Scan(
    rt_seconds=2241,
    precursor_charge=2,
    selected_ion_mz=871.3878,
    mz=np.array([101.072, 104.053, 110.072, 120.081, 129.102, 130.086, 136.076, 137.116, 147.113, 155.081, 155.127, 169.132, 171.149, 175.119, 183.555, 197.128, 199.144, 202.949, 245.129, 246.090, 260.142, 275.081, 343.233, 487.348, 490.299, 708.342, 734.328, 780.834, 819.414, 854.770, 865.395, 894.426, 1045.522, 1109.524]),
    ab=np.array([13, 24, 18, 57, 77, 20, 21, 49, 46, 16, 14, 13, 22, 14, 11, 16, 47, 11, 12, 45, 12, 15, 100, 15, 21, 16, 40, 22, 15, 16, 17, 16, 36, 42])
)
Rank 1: MNNC[+57.0215]LSQM[+15.9949]EQFPVK - highly likely, 90%
PTMs: carbamidomethylation on C4 and oxidation on M8; Elemental formula: C72H116N20O24S3; Calculated monoisotopic mass: 1740.7633 Da; Explained intensity: 60%; Bond coverage: 6 of 13; Protein match: E3 ubiquitin-protein ligase TRIP12 (TRIP12, Q14669); Protein positions: 1222-1235; Species: Homo sapiens; Observed mass: 1740.761 Da
Peak assignments: 147.113 = y1, 343.233 = y3, 490.299 = y4, 894.426 = y7, 1109.524 = y9, 246.090 = b2, 129.102 = y1-18, 130.086 = y1-17, 1045.522 = y9-64, 169.132 = int. PV-28, 197.128 = int. PV, 245.129 = int. FP, 275.081 = int. NC[+57.0215], 101.072 = Q immonium, 104.053 = M immonium, 120.081 = F immonium

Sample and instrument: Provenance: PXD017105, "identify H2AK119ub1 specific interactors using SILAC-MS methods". Organism of origin: Homo sapiens. The sample: strain: HEK293T; material: nuclear extract pull-down; extract: mononucleosome pull-down, in-gel digest; bait: H2AK119ub1 mononucleosome and unmodified H2A mononucleosome mixed. The digestion used trypsin. The peptide ions were fragmented by HCD; the mass spectrometer was Q Exactive.